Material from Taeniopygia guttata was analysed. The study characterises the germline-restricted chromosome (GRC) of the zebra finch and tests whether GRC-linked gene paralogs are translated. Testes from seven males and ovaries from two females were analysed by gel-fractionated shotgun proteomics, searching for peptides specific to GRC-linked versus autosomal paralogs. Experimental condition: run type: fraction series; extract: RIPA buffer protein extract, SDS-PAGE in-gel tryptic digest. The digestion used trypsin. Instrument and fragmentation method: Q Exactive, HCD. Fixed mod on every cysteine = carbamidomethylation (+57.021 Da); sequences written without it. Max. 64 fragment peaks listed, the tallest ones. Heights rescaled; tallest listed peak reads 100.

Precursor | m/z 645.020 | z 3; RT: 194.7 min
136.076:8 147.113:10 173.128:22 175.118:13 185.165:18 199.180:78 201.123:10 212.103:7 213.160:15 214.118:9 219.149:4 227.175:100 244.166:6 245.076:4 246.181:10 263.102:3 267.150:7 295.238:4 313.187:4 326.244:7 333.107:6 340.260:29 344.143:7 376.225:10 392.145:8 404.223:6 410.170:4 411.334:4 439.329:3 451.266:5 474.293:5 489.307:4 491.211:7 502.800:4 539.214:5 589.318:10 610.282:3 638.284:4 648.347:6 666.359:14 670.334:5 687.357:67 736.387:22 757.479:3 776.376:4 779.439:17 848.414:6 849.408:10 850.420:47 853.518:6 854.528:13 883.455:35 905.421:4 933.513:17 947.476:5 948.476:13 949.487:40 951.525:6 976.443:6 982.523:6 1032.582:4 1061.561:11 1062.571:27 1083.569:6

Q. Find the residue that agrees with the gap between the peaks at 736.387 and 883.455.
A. Here the gap is 147.068, a match for phenylalanine (F) with its residue mass of 147.068.

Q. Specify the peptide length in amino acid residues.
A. Residues: 17.

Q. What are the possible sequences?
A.
* SLLHSQLATVFFDEVVK (very strong)

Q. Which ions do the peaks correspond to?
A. 147.11 is y1, 173.13 is y3(2+), 201.12 is b2, 246.18 is y2, 313.19 is int QLA, 344.14 is int DEV, 392.15 is int FDE, 410.17 is int FFD, 451.27 is b4, 474.29 is y4, 491.21 is int FDEV, 539.21 is int FFDE, 589.32 is y5, 648.35 is b6-H2O, 666.36 is b6, 736.39 is y6, 779.44 is b7, 883.46 is y7, 933.51 is b9-H2O, 951.53 is b9, 982.52 is y8, 1032.58 is b10-H2O, 1083.57 is y9

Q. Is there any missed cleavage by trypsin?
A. Zero.

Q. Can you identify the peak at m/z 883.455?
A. m/z 883.455 is labelled y7, which refers to the last 7 residues (FFDEVVK), charge 1+.